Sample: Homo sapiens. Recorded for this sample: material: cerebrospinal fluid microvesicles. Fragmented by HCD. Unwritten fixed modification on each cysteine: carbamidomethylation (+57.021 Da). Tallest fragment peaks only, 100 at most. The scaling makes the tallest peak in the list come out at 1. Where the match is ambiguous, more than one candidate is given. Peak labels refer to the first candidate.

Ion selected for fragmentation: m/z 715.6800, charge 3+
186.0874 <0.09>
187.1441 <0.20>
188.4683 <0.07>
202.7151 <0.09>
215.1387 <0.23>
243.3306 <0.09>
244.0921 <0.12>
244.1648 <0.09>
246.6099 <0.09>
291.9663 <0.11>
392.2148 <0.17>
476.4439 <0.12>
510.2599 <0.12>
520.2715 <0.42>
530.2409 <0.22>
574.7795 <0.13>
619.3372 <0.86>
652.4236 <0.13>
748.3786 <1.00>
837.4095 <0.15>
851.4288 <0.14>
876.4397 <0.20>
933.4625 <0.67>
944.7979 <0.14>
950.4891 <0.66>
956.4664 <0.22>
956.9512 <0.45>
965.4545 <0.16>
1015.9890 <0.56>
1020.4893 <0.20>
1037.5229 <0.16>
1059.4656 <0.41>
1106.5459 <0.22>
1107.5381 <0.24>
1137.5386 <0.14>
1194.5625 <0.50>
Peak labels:
int(GQ)	186.09
a2	187.14
b2	215.14
y4	392.21
b9-H2O 2+	510.26
y5	520.27
y6	619.34
y7	748.38
b7	851.43
y8	876.44
y9	933.46
b8	950.49
y18-H2O 2+	956.47
y18-NH3 2+	956.95
y18 2+	965.45
y19 2+	1015.99
y10	1020.49
b9	1037.52
b10-H2O	1106.55
y11	1107.54
y12	1194.56
Peptide call: ITQIEHEVSSSGQEVQSSAK picked at isotope +1
Confidence: 90%
Next best: none
Mods: none | Taxon: Homo sapiens